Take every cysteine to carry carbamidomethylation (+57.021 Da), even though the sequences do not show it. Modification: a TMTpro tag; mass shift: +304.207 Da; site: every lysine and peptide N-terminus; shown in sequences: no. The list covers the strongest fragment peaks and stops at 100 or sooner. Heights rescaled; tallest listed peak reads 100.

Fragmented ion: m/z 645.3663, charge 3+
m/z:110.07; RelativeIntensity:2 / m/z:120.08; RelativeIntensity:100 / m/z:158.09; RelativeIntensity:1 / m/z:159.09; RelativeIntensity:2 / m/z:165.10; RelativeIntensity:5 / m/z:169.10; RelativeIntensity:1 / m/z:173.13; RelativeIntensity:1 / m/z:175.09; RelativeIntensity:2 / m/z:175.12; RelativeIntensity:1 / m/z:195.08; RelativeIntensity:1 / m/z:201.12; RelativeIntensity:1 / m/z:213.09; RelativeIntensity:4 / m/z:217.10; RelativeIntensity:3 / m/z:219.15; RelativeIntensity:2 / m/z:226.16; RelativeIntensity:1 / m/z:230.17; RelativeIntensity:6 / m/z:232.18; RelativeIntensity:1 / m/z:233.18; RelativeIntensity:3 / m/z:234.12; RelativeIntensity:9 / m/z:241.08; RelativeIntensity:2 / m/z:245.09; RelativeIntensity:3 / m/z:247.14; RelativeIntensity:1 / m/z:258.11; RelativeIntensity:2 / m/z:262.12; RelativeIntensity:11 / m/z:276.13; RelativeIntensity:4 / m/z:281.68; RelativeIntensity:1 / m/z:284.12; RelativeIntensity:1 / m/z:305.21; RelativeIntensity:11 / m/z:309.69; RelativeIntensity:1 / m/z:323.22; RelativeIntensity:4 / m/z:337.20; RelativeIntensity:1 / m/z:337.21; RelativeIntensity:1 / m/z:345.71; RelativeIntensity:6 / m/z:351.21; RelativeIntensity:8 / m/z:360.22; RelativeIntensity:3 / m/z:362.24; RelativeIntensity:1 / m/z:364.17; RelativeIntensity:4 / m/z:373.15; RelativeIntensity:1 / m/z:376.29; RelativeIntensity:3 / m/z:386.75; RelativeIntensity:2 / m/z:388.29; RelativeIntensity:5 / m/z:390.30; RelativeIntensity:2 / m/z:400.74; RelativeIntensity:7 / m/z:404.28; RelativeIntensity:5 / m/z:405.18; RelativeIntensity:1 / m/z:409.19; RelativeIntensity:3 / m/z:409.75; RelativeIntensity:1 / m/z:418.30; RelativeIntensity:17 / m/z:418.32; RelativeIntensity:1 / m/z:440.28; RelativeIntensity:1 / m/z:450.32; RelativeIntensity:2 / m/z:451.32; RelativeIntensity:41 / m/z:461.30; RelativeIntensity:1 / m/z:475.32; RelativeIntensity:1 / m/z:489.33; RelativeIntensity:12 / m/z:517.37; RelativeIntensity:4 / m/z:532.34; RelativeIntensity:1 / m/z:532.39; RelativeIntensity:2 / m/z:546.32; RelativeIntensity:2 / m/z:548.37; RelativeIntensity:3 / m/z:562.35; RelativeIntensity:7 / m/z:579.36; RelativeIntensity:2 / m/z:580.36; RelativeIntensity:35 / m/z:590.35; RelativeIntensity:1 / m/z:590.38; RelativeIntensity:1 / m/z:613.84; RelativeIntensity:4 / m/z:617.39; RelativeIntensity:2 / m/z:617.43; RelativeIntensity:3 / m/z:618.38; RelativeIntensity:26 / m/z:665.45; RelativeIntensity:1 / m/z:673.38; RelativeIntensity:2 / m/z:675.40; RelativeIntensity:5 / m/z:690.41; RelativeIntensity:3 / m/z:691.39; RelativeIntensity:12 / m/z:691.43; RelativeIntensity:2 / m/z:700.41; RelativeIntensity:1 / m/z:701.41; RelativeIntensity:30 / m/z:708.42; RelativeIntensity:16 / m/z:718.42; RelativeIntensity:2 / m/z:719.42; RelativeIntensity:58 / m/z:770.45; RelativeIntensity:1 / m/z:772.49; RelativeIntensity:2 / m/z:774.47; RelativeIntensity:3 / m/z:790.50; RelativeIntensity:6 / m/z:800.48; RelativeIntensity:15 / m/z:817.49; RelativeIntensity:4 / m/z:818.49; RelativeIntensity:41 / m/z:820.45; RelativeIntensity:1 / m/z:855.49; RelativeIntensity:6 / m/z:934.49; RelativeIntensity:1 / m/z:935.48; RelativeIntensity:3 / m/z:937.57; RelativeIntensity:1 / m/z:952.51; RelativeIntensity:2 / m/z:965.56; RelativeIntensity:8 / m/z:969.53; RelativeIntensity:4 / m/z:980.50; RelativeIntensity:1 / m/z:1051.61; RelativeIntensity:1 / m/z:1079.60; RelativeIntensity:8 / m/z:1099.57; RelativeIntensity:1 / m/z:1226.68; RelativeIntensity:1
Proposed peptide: LAETVFNFQEK (0.99)
Modified residues: only the fixed ones; Elemental formula: C77[13C]14H142N16[15N]4O25; Calculated mass: 1933.0806 Da; Precursor mass error: -1.8 ppm; Explained intensity: 78%; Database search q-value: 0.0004; Protein match: Cytoplasmic dynein 1 heavy chain 1 (DYNC1H1, Q14204); Residues the ladder does not order: none
Peaks accounted for: 120.08 (imm F) | 173.13 (int TV-28) | 201.12 (int TV) | 219.15 (int VF-28) | 226.16 (y_1^2+) | 234.12 (int FN-28) | 247.14 (int VF) | 258.11 (int QE) | 262.12 (int FN) | 276.13 (int FQ) | 281.68 (y_2-18^2+) | 305.21 (cleaved tag) | 345.71 (y_3-18^2+) | 390.30 (a_1) | 405.18 (int FQE) | 409.19 (int FNF) | 418.30 (b_1) | 451.32 (y_1) | 489.33 (b_2) | 562.35 (y_2-18) | 580.36 (y_2) | 590.38 (a_3) | 618.38 (b_3) | 690.41 (y_3-18) | 691.39 (y_3-17) | 691.43 (a_4) | 701.41 (b_4-18) | 708.42 (y_3) | 719.42 (b_4) | 790.50 (a_5) | 800.48 (b_5-18) | 818.49 (b_5) | 855.49 (y_4) | 937.57 (a_6) | 952.51 (y_5-17) | 965.56 (b_6) | 969.53 (y_5) | 1051.61 (a_7) | 1079.60 (b_7) | 1099.57 (y_6-17) | 1226.68 (b_8)

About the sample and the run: The sample was prepared from Homo sapiens. Protease for the digest: trypsin. Note that the data were acquired on Orbitrap Exploris 480 with HCD fragmentation.